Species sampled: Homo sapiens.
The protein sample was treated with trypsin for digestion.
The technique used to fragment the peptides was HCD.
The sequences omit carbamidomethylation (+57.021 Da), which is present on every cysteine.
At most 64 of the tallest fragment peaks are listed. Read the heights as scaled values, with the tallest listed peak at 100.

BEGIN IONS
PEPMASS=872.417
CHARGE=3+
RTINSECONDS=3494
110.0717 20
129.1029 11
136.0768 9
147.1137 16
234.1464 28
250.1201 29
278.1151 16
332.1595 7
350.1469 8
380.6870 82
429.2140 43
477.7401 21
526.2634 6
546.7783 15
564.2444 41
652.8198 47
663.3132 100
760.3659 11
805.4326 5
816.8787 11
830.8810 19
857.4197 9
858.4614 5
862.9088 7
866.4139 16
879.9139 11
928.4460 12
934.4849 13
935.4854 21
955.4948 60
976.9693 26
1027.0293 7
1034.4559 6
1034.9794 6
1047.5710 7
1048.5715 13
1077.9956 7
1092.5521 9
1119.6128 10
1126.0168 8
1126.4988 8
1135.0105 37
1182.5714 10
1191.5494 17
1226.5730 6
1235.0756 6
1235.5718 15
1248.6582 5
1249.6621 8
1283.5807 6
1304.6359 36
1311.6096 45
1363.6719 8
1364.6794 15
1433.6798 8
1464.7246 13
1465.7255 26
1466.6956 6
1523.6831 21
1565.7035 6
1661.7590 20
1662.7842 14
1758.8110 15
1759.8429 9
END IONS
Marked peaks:
y1 +K: 147.11
y2 +S: 234.15
y8: 955.49
y9 +H: 1092.55
y9^2: 546.78
y11 +PD: 1304.64
y11^2: 652.82
y12 +E: 1433.68
y14 +PM: 1661.76
y15 +P: 1758.81
y15^2: 879.91
y16^2 +P: 928.45
y17^2 +P: 976.97
b4: 564.24
b5 +V: 663.31
b5^2: 332.16
b6 +P: 760.37
b6^2: 380.69
b7 +P: 857.42
b7^2: 429.21
b8^2 +P: 477.74
b9^2 +P: 526.26
b10 +M: 1182.57
b11 +E: 1311.61
b13 +PD: 1523.68
b14^2 +H: 830.88
b18^2: 1078.00
b19^2 +N: 1135.01
b20^2 +I: 1191.55
b21^2 +S: 1235.08
y1-H2O: 129.10
b19-H2O^2: 1126.02
b19-NH3^2: 1126.50
p-H2O^3: 866.41
internal PDH: 350.15
imm(H): 110.07
imm(Y): 136.08
b21^2 isotope: 1235.57
First choice: [+42.0106]-RSYDVPPPPMEPDHPFYSNISK
Estimated confidence: 99%
Chemical formula: C119H171N29O36S | Intensity explained: 76% | Observed mass: 2614.229 Da